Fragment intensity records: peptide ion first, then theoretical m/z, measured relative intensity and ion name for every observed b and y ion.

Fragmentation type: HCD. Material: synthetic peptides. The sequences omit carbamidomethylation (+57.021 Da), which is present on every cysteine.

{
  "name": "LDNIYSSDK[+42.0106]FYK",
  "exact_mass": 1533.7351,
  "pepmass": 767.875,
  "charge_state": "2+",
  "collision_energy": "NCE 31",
  "peaks": [[147.1128, 4, "y1"], [229.1183, 19, "b2"], [310.1761, 9, "y2"], [343.1612, 65, "b3"], [456.2453, 7, "b4"], [457.2445, 11, "y3"], [619.3086, 2, "b5"], [627.3501, 13, "y4"], [742.3770, 6, "y5"], [829.4091, 15, "y6"], [916.4411, 53, "y7"], [1079.5044, 100, "y8"], [1192.5885, 10, "y9"], [1306.6313, 5, "y10"], [1421.6583, 4, "y11"]]
}

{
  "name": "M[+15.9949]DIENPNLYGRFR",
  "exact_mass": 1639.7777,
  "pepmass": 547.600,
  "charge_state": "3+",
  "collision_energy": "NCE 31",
  "peaks": [[175.1190, 5, "y1"], [263.0696, 21, "b2"], [322.1874, 1, "y2"], [349.6903, 2, "y5^2"], [376.1537, 14, "b3"], [406.2323, 2, "y6^2"], [463.2538, 2, "y7^2"], [511.7802, 54, "y8^2"], [535.3099, 2, "y4"], [568.8016, 47, "y9^2"], [633.3229, 100, "y10^2"], [689.8649, 44, "y11^2"], [698.3733, 2, "y5"], [747.3784, 26, "y12^2"]]
}

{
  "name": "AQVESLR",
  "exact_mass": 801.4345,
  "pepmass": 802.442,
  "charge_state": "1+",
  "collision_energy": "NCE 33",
  "peaks": [[175.1190, 88, "y1"], [200.1030, 100, "b2"], [288.2030, 11, "y2"], [299.1714, 47, "b3"], [375.2350, 63, "y3"], [428.2140, 23, "b4"], [515.2460, 17, "b5"], [603.3461, 9, "y5"]]
}

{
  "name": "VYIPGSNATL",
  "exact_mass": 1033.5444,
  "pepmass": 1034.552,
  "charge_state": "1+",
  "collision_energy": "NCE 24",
  "peaks": [[263.1390, 1, "b2"], [617.3293, 2, "b6"], [659.3359, 100, "y7"], [731.3723, 2, "b7"], [772.4199, 11, "y8"], [802.4094, 8, "b8"], [903.4570, 5, "b9"]]
}

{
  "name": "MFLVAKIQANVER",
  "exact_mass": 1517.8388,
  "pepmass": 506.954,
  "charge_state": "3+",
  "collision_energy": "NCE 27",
  "peaks": [[175.1190, 6, "y1"], [279.1162, 28, "b2"], [304.1616, 3, "y2"], [392.2002, 8, "b3"], [403.2299, 3, "y3"], [479.2774, 18, "y8^2"], [514.7960, 41, "y9^2"], [517.2729, 5, "y4"], [562.3058, 1, "b5"], [564.3302, 45, "y10^2"], [588.3100, 9, "y5"], [620.8723, 100, "y11^2"], [694.4064, 45, "y12^2"], [716.3686, 18, "y6"], [829.4526, 22, "y7"], [957.5476, 4, "y8"], [1028.5847, 8, "y9"]]
}

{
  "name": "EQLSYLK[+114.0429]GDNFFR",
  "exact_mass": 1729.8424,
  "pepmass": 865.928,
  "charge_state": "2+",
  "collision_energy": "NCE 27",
  "peaks": [[175.1190, 5, "y1"], [258.1085, 42, "b2"], [322.1874, 5, "y2"], [371.1925, 15, "b3"], [458.2245, 5, "b4"], [583.2987, 21, "y4"], [621.2878, 9, "b5"], [637.3198, 9, "y9^2"], [680.8359, 8, "y10^2"], [698.3256, 9, "y5"], [734.3719, 7, "b6"], [737.3779, 23, "y11^2"], [755.3471, 100, "y6"], [976.5098, 12, "b7"], [997.4850, 79, "y7"], [1110.5691, 63, "y8"], [1273.6324, 44, "y9"], [1360.6644, 70, "y10"], [1473.7485, 26, "y11"]]
}

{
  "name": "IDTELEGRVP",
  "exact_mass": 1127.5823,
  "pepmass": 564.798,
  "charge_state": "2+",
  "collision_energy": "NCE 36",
  "peaks": [[116.0706, 24, "y1"], [215.1390, 8, "y2"], [229.1183, 48, "b2"], [330.1660, 9, "b3"], [428.2616, 59, "y4"], [557.3042, 84, "y5"], [670.3882, 100, "y6"], [799.4308, 37, "y7"], [900.4785, 67, "y8"], [914.4578, 11, "b8"], [1015.5055, 63, "y9"]]
}

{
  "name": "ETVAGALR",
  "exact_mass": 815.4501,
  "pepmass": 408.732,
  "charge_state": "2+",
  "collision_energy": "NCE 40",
  "peaks": [[175.1190, 62, "y1"], [231.0975, 7, "b2"], [288.2030, 11, "y2"], [359.2401, 7, "y3"], [416.2616, 66, "y4"], [487.2987, 100, "y5"], [586.3671, 28, "y6"], [687.4148, 3, "y7"]]
}

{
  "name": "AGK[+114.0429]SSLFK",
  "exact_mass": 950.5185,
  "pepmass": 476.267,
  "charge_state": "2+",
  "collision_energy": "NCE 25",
  "peaks": [[129.0659, 9, "b2"], [147.1128, 41, "y1"], [294.1812, 38, "y2"], [371.2037, 55, "b3"], [407.2653, 8, "y3"], [412.2372, 86, "y6^2"], [440.7480, 90, "y7^2"], [458.2358, 9, "b4"], [494.2973, 18, "y4"], [545.2678, 4, "b5"], [581.3293, 100, "y5"], [658.3519, 22, "b6"], [805.4203, 32, "b7"], [823.4672, 22, "y6"], [880.4887, 16, "y7"]]
}